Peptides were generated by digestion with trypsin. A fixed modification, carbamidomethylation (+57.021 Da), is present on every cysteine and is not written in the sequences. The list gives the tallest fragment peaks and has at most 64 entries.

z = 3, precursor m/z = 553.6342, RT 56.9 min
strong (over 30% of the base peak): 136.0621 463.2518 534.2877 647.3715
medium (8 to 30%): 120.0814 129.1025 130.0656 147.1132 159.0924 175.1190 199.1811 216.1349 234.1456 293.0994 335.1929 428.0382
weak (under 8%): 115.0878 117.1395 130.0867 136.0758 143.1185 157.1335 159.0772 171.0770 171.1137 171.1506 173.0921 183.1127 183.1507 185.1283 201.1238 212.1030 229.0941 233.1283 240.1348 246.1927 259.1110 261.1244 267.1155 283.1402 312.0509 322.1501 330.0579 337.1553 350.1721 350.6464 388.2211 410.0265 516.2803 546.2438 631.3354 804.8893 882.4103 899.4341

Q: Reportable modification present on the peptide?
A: No, none.

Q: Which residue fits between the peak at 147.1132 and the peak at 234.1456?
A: The spacing of 87.0324 matches serine (S), whose residue mass is 87.0320.

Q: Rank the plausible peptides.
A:
  LGVNWTGGNLLAGATSK - near certain

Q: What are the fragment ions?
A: 534.29 [y6] | 647.37 [y7] | 463.25 [y5] | 129.10 [y1-H2O] | 234.15 [y2] | 335.19 [y3] | 147.11 [y1] | 159.09 [y3-H2O^2+] | 216.13 [y2-H2O] | 185.13 [LA internal] | 157.13 [LA-CO internal] | 130.09 [y1-NH3] | 516.28 [y6-H2O] | 229.09 [GGN internal] | 159.08 [TG internal] | 882.41 [b9-NH3] | 899.43 [b9] | 388.22 [y4-H2O] | 143.12 [a2] | 173.09 [AT internal] | 171.11 [b2]

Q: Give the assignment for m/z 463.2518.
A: The ion y5 accounts for m/z 463.2518: the last 5 residues (GATSK), charge 1+.